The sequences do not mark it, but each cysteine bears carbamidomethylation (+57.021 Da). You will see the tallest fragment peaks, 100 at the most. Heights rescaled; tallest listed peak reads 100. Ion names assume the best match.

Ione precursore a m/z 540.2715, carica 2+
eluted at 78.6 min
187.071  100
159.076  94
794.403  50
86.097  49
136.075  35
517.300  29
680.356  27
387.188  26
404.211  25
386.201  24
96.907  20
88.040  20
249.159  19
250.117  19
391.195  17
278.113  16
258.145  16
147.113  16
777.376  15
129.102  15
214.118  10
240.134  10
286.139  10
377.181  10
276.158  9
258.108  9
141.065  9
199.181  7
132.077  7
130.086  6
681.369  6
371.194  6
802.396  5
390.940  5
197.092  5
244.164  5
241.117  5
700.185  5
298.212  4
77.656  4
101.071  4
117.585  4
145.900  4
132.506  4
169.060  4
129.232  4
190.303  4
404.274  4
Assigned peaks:
187.071 b2
159.076 a2
794.403 y6
86.097 L/I immonium
136.075 Y immonium
517.300 y4
680.356 y5
387.188 y3-17
404.211 y3
386.201 y3-18
88.040 a1
250.117 internal NY-28
391.195 internal NYI
278.113 internal NY
258.145 a3
147.113 y1
777.376 y6-17
129.102 y1-18
214.118 internal VN
286.139 b3
377.181 internal VNY
276.158 y2
258.108 internal QE
130.086 y1-17
371.194 internal IQE
101.071 Q immonium
169.060 b2-18
Leading candidate: DAVNYIQEK
Probability: 0.99
Alternatives: n/a
PTMs: none
Molecular formula: C47H74N12O17
Error: -1.0 ppm
Share of listed intensity explained: 82%
Backbone bonds with an ion: 7 of 8

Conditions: Cell pellets lysed in SDT buffer with bead beating and heating; FASP tryptic digestion; nanoLC on 50 cm PepMap C18 column, 260 min gradient, Q Exactive Plus Orbitrap; 13C/12C of peptides by Calis-p. The sample was digested using trypsin. Fragmentation was done with HCD.